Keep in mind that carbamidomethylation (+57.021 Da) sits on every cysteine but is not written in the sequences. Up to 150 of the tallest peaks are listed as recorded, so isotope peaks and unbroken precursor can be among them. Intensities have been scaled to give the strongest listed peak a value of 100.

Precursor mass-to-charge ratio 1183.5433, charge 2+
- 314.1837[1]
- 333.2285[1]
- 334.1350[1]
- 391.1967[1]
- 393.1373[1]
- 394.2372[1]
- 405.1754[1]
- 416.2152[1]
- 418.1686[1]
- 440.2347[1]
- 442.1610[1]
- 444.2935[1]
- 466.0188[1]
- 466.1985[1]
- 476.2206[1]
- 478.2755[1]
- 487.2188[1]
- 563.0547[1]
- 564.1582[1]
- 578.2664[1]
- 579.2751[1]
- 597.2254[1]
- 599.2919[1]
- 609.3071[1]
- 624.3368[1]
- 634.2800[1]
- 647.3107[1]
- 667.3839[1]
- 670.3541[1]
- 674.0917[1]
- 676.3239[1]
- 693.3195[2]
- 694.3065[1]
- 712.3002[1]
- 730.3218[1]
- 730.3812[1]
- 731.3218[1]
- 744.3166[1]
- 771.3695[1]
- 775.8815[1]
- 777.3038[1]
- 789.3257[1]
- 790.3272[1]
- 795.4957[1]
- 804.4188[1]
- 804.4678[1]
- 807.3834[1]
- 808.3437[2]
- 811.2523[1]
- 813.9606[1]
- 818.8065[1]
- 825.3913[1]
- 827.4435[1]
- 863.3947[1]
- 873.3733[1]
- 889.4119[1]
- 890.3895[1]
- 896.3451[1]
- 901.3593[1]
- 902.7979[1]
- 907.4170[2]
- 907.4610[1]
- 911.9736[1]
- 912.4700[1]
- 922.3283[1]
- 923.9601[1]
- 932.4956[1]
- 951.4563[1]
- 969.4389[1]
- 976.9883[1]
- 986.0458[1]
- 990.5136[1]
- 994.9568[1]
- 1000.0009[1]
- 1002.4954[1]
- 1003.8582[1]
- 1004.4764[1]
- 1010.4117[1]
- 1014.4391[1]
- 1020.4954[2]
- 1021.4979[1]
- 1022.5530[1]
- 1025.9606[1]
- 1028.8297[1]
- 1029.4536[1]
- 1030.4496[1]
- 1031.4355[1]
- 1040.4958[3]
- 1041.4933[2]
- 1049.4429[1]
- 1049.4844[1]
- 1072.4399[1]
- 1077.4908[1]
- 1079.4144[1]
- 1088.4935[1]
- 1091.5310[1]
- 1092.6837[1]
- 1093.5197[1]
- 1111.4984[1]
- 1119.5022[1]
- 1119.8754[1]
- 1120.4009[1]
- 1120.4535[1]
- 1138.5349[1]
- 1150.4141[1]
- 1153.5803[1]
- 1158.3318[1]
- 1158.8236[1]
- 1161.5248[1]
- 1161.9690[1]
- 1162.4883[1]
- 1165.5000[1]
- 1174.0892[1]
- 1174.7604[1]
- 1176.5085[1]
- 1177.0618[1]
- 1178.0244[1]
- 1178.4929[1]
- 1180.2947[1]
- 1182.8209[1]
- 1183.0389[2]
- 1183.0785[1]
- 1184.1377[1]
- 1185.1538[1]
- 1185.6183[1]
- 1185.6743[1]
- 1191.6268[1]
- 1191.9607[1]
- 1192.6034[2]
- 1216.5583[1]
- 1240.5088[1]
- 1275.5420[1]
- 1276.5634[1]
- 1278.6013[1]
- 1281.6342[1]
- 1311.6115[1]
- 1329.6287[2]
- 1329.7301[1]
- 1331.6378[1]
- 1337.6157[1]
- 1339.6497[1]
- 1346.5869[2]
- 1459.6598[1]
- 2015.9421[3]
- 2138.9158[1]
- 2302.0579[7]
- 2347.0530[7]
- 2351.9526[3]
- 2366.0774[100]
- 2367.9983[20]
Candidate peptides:
- TSYNLNDVLAVM[+15.9949]GM[+15.9949]TDMFGVR (0.35)
- TSYNLNDVLAVM[+15.9949]GMTDM[+15.9949]FGVR (0.30)
- TSYNLNDVLAVMGM[+15.9949]TDM[+15.9949]FGVR (0.20)
These differ only in where the modification sits.
Protein match: Thyroxine-binding globulin (LOC116062601, A0A8D0DAL9)
Protein positions: 318-338
Measured neutral mass: 2365.072 Da
Annotation (top candidate): 314.1837 [y3-NH3] | 334.1350 [b3-H2O] | 478.2755 [y4] | 579.2751 [b5] | 693.3195 [b6] | 807.3834 [y7-H2O] | 808.3437 [b7] | 825.3913 [y7] | 890.3895 [b8-NH3] | 907.4170 [b8] | 1020.4954 [b9] | 1021.4979 [b9 13C] | 1029.4536 [y9] | 1030.4496 [y9 13C] | 1091.5310 [b10] | 1275.5420 [y11] | 1346.5869 [y12] | 1459.6598 [y13] | 2366.0774 [precursor]

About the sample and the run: The proteins underwent trypsin digestion. Instrument: timsTOF Pro.